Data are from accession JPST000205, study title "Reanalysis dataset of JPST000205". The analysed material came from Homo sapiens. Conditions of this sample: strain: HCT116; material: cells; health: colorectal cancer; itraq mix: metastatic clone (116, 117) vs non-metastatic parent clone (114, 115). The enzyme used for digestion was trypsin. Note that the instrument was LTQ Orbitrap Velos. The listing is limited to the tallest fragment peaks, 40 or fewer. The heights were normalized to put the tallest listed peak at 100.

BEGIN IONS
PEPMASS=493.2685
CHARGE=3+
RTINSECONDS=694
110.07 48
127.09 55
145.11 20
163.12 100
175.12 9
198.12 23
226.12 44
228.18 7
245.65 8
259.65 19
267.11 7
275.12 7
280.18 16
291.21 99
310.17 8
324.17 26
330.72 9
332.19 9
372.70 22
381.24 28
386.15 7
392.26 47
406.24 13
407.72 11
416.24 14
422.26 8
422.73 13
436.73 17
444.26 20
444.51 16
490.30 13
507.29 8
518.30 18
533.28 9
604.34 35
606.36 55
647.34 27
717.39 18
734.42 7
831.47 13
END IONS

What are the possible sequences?
(+144.10)-VHHEPQLSDK(+144.10)
Assignment confidence: 99%

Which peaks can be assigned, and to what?
y1	291.21
y4	606.36
imm. H	110.07
int PQ	226.12
b2	381.24
b4	647.34
b4^2	324.17
int PQ-28	198.12
b5^2	372.70
tag ion	145.11
b3^2	259.65
y5-17	717.39
b3	518.30
b6^2	436.73
y6^2	416.24
a3	490.30
y2	406.24
y6	831.47
y6-17^2	407.72
int HE	267.11
int HH	275.12
y5	734.42

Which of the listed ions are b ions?
b2, b3, b4, b5 and b6.